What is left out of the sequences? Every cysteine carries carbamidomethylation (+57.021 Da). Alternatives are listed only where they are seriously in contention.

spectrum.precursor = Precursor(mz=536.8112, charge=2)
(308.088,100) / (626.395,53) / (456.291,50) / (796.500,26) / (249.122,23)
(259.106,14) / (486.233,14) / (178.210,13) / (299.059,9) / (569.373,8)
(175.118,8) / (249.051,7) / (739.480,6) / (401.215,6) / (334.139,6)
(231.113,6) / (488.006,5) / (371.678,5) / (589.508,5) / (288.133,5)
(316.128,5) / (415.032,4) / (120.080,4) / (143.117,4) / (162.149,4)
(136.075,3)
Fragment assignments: 175.118 (y1), 456.291 (y4), 569.373 (y5), 626.395 (y6), 739.480 (y7), 796.500 (y8), 334.139 (b3), 259.106 (b2-H2O), 316.128 (b3-H2O), 486.233 (b5-H2O), 249.122 (a2), 120.080 (imm F)
First choice: EFGLGLPALR - 99%
Formula: C50H81N13O13; Mass error: +0.2 ppm; Bonds covered: 6 of 9; Protein match: P49 protein (MSMEG_2377, A0QUY1); Protein positions: 465-474; Measured neutral mass: 1071.608 Da

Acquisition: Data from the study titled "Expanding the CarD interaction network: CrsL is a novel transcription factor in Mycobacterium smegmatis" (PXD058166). Source species: Mycolicibacterium smegmatis. Enzyme: trypsin. Precursors were fragmented using HCD; instrument: Orbitrap Fusion Lumos.